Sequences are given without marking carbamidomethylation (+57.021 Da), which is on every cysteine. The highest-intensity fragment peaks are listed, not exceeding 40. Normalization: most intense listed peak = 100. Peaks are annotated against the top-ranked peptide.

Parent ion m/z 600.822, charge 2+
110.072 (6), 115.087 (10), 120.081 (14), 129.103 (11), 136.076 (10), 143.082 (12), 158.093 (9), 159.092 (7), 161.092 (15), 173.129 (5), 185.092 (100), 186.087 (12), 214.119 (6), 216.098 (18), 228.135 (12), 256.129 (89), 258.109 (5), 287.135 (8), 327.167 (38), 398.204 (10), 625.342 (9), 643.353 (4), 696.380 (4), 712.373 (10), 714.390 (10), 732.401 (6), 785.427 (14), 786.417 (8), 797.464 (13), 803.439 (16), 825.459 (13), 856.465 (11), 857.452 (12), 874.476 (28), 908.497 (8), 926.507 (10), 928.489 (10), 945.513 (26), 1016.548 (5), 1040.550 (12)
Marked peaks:
161.09 → y2 +AA
732.40 → y7
803.44 → y8 +A
874.48 → y9 +A
945.51 → y10 +A
1016.55 → y11 +A
185.09 → b2 +(+42.01)-AA
256.13 → b3 +A
327.17 → b4 +A
398.20 → b5 +A
625.34 → b7 +AR
712.37 → b8 +S
825.46 → b9 +I
926.51 → b10 +T
1040.55 → b11 +N
143.08 → y2-18
258.11 → y3-17
714.39 → y7-18
785.43 → y8-18
786.42 → y8-17
856.47 → y9-18
857.45 → y9-17
928.49 → y10-17
908.50 → b10-18
228.14 → a3
797.46 → a9
158.09 → internal NA-28
186.09 → internal NA
214.12 → internal AAA
216.10 → internal TN
287.14 → internal TNA
Best match: (+42.01)-AAAAAARSITNAA
P(correct): 99%
Close rivals: none close
Modifications: acetylation on the N-terminus
Elemental formula: C49H85N17O18
Explained intensity: 89%
Bond coverage: 10 of 12
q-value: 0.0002
Protein match: 10 kDa heat shock protein, mitochondrial (BOX15_Mlig009160g1, A0A267GPG5)
Organism: Macrostomum lignano
Neutral mass: 1199.629 Da
Residues whose order the peaks leave open: A1-A2

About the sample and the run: The sample under study is from Macrostomum lignano. Experimental condition: strain: DV1; material: tail tissue; extract: deglycosylated. Protease: Lys-N. Data were collected with HCD fragmentation on Q Exactive.